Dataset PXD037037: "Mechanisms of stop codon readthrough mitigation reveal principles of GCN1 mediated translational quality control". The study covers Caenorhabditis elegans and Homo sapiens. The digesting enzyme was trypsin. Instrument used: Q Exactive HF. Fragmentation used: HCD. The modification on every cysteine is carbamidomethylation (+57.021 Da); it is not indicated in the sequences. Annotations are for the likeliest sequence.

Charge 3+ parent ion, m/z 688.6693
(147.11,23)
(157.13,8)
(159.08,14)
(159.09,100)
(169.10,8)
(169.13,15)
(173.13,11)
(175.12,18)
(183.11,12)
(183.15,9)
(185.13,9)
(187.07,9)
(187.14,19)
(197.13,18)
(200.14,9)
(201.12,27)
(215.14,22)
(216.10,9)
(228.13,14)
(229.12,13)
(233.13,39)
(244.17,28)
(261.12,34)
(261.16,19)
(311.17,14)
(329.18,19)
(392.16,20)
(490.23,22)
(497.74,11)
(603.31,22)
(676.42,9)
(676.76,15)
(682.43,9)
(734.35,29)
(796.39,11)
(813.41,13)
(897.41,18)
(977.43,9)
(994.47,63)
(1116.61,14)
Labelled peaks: y1 147.11, int. GE-CO 159.08, imm. W 159.09, int. AP 169.10, int. GE 187.07, a2 187.14, b2-H2O 197.13, int. NL-CO 200.14, b2 215.14, int. TN 216.10, int. NL 228.13, int. PY-CO 233.13, int. PY 261.12, y2 261.16, b3-H2O 311.17, b3 329.18, int. PYM 392.16, y4 490.23, y8^2 497.74, y5 603.31, y6 734.35, b8-NH3 796.39, b8 813.41, y7 897.41, y8-NH3 977.43, y8 994.47
Match: ITNLGEANWAPYMLNDNK 0.99
Molecular formula: C91H138N24O29S
Mass error: +3.8 ppm
Backbone bonds with an ion: 10 of 17
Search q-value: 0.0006
Protein's organism: Caenorhabditis elegans
Observed mass: 2062.986 Da